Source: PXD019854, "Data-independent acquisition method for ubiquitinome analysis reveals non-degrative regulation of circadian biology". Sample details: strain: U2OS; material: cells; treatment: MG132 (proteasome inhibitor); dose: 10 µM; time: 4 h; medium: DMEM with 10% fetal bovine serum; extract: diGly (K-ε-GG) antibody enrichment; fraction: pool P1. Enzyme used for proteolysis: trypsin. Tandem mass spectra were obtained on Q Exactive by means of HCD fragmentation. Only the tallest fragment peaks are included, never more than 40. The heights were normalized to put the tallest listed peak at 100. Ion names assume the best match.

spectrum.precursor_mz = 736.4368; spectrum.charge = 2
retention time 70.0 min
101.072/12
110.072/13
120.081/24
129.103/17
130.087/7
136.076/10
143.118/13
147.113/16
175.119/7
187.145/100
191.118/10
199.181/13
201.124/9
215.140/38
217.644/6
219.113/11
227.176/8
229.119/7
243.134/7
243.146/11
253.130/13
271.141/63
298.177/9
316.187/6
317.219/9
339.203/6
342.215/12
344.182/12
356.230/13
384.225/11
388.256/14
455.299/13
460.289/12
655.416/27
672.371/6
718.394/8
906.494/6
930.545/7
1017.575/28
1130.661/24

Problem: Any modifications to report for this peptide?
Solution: Affirmative: a diglycine remnant of ubiquitin on K2.

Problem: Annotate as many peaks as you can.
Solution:
- 147.113: y1
- 317.219: y3
- 388.256: y4
- 655.416: y7
- 930.545: y9
- 1017.575: y10
- 1130.661: y11
- 342.215: b2
- 455.299: b3
- 129.103: y1-H2O
- 130.087: y1-NH3
- 672.371: b5-NH3
- 339.203: int PAVA
- 101.072: imm(Q)
- 120.081: imm(F)

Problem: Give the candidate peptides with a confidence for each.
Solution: VK(gg)ISFQPAVAGIK (confidence 99%)